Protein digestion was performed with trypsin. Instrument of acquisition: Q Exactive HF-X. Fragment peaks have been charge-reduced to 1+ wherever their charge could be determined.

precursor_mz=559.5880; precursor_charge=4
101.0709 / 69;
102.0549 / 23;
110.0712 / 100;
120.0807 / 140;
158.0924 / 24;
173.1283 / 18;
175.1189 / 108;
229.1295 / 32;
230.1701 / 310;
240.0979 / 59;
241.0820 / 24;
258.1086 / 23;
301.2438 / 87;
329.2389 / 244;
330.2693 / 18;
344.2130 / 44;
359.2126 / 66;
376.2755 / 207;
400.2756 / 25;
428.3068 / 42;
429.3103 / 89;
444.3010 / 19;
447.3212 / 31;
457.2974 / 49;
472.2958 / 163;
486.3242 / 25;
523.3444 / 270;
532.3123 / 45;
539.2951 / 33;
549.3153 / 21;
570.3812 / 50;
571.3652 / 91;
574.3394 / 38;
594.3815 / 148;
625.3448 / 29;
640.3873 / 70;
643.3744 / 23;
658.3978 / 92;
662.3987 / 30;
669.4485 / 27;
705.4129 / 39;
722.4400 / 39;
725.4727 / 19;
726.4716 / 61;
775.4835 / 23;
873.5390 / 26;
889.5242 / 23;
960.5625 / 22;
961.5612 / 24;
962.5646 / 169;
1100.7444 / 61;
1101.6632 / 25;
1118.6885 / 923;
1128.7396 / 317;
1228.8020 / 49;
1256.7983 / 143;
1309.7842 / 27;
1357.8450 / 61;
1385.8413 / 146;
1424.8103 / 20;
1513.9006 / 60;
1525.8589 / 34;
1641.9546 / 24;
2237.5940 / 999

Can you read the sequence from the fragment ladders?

The precursor ion (m/z 559.5880, charge 4+) has a neutral mass of 2234.323 Da.

y ladder from the C-terminus, baseline water + proton = 19.018:
y1 376.2755: +357.2577 = K(+229.16)
y2 523.3444: +147.0689 = F
y3 594.3815: +71.0371 = A
y4 722.4400: +128.0585 = Q
The whole peptide (MH+) lies 1512.89 above the last y ion, matching a gap, left open

b series read N-terminus first; origin at a proton (1.007):
b1 359.2126: +358.2053 = E with the terminal +229.16
b2 472.2958: +113.0832 = L/I
b3 571.3652: +99.0694 = V
b4 658.3978: +87.0326 = S
b6 1128.7396: +470.3418 = possibly K(+229.16) + L/I (order not shown)
b7 1256.7983: +128.0587 = Q
b8 1385.8413: +129.0430 = E
b9 1513.9006: +128.0593 = Q
b10 1641.9546: +128.0540 = Q
Gap between the last b ion and the whole peptide (MH+, less water): 575.37 = a gap, left open

Partial sequence: [+229.1629]-ELVS(470.3418 Da)QEQQAFK[+229.1629]. L is written for L/I.

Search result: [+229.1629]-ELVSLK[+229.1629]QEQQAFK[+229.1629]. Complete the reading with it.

- LK[+229.1629]: calculated 470.342, observed 470.3418
Total: 2234.324 Da calculated, 2234.323 Da from the precursor.

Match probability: 99%
Fragment matches: {"y1": 376.2755, "y2": 523.3444, "y3": 594.3815, "y4": 722.4400, "b1": 359.2126, "b2": 472.2958, "b3": 571.3652, "b4": 658.3978, "b6": 1128.7396, "b7": 1256.7983, "b8": 1385.8413, "b9": 1513.9006, "b10": 1641.9546, "y4-17": 705.4129, "b4-18": 640.3873, "a2": 444.3010, "a6": 1100.7444, "a7": 1228.8020, "a8": 1357.8450, "imm. Q": 101.0709, "imm. E": 102.0549, "imm. F": 120.0807, "tag ion": 230.1701}